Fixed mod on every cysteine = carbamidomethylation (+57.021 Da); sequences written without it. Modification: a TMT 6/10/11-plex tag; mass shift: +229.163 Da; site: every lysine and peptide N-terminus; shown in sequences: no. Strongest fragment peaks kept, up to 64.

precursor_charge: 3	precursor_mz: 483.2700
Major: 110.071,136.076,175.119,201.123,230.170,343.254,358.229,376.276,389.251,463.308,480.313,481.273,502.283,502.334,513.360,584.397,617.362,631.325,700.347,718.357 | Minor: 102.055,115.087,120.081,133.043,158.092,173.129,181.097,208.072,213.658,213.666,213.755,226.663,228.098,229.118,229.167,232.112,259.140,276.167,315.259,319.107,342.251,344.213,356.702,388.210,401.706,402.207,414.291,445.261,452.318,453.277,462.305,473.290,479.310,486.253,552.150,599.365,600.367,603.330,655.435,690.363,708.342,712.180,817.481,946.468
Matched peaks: y1 at 175.119; y2 at 276.167; y3 at 389.251; y4 at 502.334; y5 at 617.362; y7 at 817.481; b1 at 358.229; b2 at 445.261; b3 at 502.283; b4 at 631.325; b5 at 718.357; b7 at 946.468; y1-NH3 at 158.092; y2-NH3 at 259.140; b5-H2O at 700.347; a4 at 603.330; a5 at 690.363; E immonium at 102.055; intact tag at 230.170
Putative peptide: QSGESIDIITR - very high, 99%
Modified residues: only the fixed ones; Calculated mass: 1446.7881 Da; Precursor error: +0.0 ppm; Intensity explained: 42%; From protein: DNA damage-binding protein 1 (DDB1, Q16531); Measured neutral mass: 1446.788 Da; Stretches of unproven order: none

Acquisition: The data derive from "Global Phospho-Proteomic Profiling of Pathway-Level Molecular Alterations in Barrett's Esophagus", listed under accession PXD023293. Derived from Homo sapiens. Conditions of this sample: material: esophageal biopsy; multiplexed: Barrett's esophagus, paired adjacent normal and non-Barrett's control biopsies. Proteins were subjected to digestion with trypsin. Which instrument? Q Exactive HF-X. Note that fragments of known charge are reported as if singly charged.